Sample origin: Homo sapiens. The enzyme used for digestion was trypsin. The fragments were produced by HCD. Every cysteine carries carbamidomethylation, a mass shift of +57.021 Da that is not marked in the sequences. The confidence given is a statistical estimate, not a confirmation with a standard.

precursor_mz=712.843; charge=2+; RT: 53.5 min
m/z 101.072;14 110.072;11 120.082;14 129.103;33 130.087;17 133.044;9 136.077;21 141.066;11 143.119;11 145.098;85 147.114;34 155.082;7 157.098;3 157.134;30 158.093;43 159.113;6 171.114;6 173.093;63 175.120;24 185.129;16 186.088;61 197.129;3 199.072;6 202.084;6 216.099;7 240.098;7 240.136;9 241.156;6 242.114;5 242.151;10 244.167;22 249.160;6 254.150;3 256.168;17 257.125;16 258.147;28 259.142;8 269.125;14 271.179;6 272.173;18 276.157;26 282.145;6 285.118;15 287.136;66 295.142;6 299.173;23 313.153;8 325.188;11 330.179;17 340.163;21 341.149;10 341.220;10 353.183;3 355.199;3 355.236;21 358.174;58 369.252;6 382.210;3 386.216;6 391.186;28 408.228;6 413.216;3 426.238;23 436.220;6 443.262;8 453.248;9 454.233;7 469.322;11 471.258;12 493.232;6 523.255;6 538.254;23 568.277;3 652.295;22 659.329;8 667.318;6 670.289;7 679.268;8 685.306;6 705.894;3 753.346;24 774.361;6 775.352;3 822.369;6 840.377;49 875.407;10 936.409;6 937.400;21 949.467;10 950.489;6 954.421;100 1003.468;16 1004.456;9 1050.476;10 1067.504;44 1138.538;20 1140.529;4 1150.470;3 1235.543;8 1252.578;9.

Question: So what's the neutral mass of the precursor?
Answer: Applying (m/z − 1.00728) × 2 yields 1423.671 Da.

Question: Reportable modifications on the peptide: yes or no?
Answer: None.

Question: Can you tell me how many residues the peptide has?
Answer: Its length is 13 residues.

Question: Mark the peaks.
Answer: 120.082 (immonium F); 129.103 (y1-H2O); 130.087 (y1-NH3); 145.098 (a2); 147.114 (y1); 155.082 (b2-H2O); 157.134 (internal AL-CO); 158.093 (internal AN-CO); 173.093 (b2); 185.129 (internal AL); 186.088 (internal AN); 202.084 (internal NS); 216.099 (internal TN); 257.125 (internal ANA); 258.147 (y2-H2O); 259.142 (a3); 269.125 (b3-H2O); 276.157 (y2); 287.136 (b3); 299.173 (internal NAL); 330.179 (a4); 340.163 (b4-H2O); 341.149 (b4-NH3); 358.174 (b4); 391.186 (y3); 413.216 (internal NALN); 443.262 (a5); 453.248 (b5-H2O); 454.233 (b5-NH3); 471.258 (b5); 538.254 (y4); 568.277 (b6-NH3); 652.295 (y5); 753.346 (y6); 822.369 (y7-H2O); 840.377 (y7); 936.409 (y8-H2O); 937.400 (y8-NH3); 954.421 (y8); 1050.476 (y9-NH3); 1067.504 (y9); 1138.538 (y10); 1252.578 (y11)

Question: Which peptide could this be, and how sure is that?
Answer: TANALNSTNFDEK
Confidence: confident
Close rivals: none close

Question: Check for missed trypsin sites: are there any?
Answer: None.

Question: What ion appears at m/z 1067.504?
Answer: You are looking at y9 at m/z 1067.504, which corresponds to the last 9 residues (LNSTNFDEK), charge 1+.

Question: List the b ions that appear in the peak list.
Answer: b2, b3, b4 and b5.